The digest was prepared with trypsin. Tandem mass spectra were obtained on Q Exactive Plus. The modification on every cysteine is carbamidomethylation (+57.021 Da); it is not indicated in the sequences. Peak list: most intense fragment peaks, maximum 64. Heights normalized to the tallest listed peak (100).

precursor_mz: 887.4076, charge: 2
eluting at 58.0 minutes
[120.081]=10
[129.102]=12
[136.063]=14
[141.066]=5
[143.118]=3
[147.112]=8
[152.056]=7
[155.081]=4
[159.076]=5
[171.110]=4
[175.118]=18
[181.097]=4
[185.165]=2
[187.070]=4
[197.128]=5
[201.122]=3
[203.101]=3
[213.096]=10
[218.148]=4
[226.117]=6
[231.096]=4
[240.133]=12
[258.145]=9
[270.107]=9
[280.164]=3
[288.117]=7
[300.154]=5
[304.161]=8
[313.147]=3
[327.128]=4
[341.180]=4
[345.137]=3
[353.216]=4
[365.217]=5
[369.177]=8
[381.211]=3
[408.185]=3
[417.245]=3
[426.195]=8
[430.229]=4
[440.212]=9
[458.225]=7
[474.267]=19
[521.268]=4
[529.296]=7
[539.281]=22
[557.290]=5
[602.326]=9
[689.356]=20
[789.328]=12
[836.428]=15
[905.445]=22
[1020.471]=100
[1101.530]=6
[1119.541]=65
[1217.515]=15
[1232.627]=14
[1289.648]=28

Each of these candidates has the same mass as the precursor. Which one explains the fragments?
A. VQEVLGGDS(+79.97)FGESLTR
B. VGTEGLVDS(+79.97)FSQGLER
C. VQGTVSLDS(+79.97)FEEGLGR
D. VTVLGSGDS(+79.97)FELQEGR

B: VGTEGLVDS(+79.97)FSQGLER.

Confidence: very strong
Peak identities: 120.081 -> imm(F), 129.102 -> a2, 141.066 -> int GT-H2O, 143.118 -> int GL-CO, 159.076 -> int GT, 171.110 -> int GL, 175.118 -> y1, 187.070 -> int EG, 203.101 -> int TE-CO, 231.096 -> int TE, 240.133 -> b3-H2O, 258.145 -> b3, 270.107 -> int GTE-H2O, 288.117 -> int GTE, 300.154 -> int EGL, 304.161 -> y2, 345.137 -> int GTEG, 369.177 -> b4-H2O, 417.245 -> y3, 426.195 -> b5-H2O, 474.267 -> y4, 529.296 -> a6, 539.281 -> b6-H2O, 557.290 -> b6, 602.326 -> y5, 689.356 -> y6, 836.428 -> y7, 905.445 -> y8-H3PO4, 1020.471 -> y9-H3PO4, 1119.541 -> y10-H3PO4, 1217.515 -> y10, 1232.627 -> y11-H3PO4, 1289.648 -> y12-H3PO4